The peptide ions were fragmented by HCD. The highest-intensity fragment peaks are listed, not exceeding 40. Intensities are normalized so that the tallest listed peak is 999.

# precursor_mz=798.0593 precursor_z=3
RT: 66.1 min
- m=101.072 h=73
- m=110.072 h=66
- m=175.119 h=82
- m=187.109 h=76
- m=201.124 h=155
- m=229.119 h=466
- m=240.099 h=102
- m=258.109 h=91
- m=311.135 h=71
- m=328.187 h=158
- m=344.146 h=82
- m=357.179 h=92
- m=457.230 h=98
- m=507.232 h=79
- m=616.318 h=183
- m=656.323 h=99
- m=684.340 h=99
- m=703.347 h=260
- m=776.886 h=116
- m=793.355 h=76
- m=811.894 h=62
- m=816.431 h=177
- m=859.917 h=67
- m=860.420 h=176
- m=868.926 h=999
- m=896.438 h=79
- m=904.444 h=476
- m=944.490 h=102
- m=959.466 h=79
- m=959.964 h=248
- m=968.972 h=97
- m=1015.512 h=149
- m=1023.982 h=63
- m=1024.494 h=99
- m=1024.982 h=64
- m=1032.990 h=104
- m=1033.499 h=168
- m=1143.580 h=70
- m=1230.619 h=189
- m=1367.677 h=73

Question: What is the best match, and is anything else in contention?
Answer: LDVEQAPSGQHSQAQLSGQQQR - high, 99%

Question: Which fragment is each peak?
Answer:
y1 +R 175.119
y5 616.318
y6 +S 703.347
y7 +L 816.431
y8 +Q 944.490
y10 +QA 1143.580
y11 +S 1230.619
y12 +H 1367.677
y12++ 684.340
y14++ +GQ 776.886
y16++ +PS 868.926
y17++ +A 904.444
y19++ +EQ 1032.990
b2 +LD 229.119
b3 +V 328.187
b4 +E 457.230
b6 +QA 656.323
y15-NH3++ 811.894
y16-H2O++ 859.917
y16-NH3++ 860.420
y18-H2O++ 959.466
y18-NH3++ 959.964
y19-H2O++ 1023.982
y19-NH3++ 1024.494
a2 201.124
int. EQ-H2O 240.099
int. EQ 258.109
int. DVE 344.146
int. VEQ 357.179
int. PSGQH 507.232
Imm-Q 101.072
Imm-H 110.072
y19++ 13C 1033.499

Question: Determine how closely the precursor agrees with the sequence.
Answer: The calculated value is m/z 798.0582, and the resulting error is +1.4 ppm.

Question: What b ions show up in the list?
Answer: b2, b3, b4 and b6.

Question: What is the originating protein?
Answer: DNA-directed RNA polymerase, mitochondrial (POLRMT, O00411), residues 204 to 225.